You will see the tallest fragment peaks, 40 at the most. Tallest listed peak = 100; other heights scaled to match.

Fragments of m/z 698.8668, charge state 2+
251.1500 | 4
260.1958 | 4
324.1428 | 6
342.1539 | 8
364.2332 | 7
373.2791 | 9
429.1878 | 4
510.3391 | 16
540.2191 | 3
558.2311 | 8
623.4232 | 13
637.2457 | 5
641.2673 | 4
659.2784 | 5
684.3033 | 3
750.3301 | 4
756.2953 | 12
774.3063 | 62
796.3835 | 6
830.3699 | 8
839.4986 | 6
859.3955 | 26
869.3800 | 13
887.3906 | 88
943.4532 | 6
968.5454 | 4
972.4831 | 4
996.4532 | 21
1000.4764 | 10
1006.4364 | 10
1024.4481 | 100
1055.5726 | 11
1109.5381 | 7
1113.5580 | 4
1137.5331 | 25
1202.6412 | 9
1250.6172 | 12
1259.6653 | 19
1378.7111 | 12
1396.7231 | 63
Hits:
- HGFSETDIHILK: very high, 99%
Formula: C63H97N17O19; Monoisotopic mass: 1395.7147 Da; Precursor error: +3.1 ppm; Matched intensity: 90%; Taxon: Mus musculus; Measured neutral mass: 1395.719 Da; Residues whose order the peaks leave open: none
Fragment ions:
251.1500  internal IH
260.1958  y2
324.1428  b3-H2O
342.1539  b3
364.2332  internal IHI
373.2791  y3
429.1878  b4
510.3391  y4
540.2191  b5-H2O
558.2311  b5
623.4232  y5
641.2673  b6-H2O
659.2784  b6
756.2953  b7-H2O
774.3063  b7
839.4986  y7
859.3955  a8
869.3800  b8-H2O
887.3906  b8
968.5454  y8
996.4532  a9
1006.4364  b9-H2O
1024.4481  b9
1055.5726  y9
1109.5381  a10
1137.5331  b10
1202.6412  y10
1250.6172  b11
1259.6653  y11
1396.7231  parent

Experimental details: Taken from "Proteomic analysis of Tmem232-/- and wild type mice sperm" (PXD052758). The specimen is from Mus musculus. Sample details: material: sperm from caudal epididymis; time: 8 weeks old; multiplexed genotypes: Tmem232 knockout and wild type. Digestion protease: trypsin. Instrument for these spectra: timsTOF Pro. Where isotope peaks gave a fragment's charge, it was converted to its singly charged m/z.